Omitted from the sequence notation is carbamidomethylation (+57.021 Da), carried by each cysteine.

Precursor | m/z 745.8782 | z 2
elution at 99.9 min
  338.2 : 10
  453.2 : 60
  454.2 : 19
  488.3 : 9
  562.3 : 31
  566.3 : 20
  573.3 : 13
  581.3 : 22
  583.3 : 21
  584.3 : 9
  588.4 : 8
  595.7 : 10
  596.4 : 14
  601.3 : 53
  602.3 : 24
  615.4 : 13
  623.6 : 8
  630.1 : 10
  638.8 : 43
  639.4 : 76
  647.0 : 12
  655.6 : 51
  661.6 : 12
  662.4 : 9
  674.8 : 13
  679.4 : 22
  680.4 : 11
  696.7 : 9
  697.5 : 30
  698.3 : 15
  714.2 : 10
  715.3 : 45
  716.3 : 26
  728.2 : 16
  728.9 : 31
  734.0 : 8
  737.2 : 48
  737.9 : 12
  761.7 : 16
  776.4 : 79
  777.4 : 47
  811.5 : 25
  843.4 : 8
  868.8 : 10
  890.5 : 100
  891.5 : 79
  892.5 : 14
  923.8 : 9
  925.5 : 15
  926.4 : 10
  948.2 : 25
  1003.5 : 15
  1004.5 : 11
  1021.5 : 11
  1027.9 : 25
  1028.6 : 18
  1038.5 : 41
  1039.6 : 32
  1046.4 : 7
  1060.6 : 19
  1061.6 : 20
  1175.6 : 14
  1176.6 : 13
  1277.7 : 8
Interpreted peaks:
* 890.5 = y7+
* 776.4 = y6+
* 453.2 = y3+
* 601.3 = b6+
* 655.6 = b12++
* 737.2 = parent-H2O++
* 777.4 = y6+ isotope
* 715.3 = b7+
* 638.8 = y11++
* 1038.5 = b10+
* 1039.6 = b10+ isotope
* 716.3 = b7+ isotope
* 602.3 = b6+ isotope
* 679.4 = y5+
* 583.3 = b6-H2O+
* 566.3 = y4+
* 454.2 = y3+ isotope
* 1060.6 = y9+
* 925.5 = b9+
* 1003.5 = y8+
* 1175.6 = y10+
* 573.3 = a6+
* 1176.6 = y10+ isotope
* 1021.5 = b10-NH3+
* 1004.5 = y8+ isotope
* 680.4 = y5+ isotope
* 338.2 = y2+
* 926.4 = b9+ isotope
* 488.3 = b5+
* 584.3 = b6-H2O+ isotope
* 588.4 = y10++
Candidate: DVTDGINPLIDRY, 99%
Modifications: none
Monoisotopic mass: 1489.7413 Da
Precursor mass error: +0.4 ppm
Share of listed intensity explained: 59%
Bond coverage: 11 of 12
From protein: FRAS1-related extracellular matrix protein 2 (FREM2, Q5SZK8)
Location: 1397-1409
Species: Homo sapiens
Order taken from the database: D1-V2

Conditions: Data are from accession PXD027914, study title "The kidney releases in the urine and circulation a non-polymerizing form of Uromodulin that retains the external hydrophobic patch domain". The material is from Homo sapiens. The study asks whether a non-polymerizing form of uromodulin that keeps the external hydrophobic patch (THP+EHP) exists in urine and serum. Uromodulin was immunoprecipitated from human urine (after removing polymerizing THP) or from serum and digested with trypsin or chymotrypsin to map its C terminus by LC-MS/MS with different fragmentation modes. Recorded for this sample: method: Orbitrap Fusion Lumos, chymotrypsin digest, CID. Peptides were produced with chymotrypsin as the protease. The data were collected using CID fragmentation. Fragment m/z values are accurate only to about 0.5.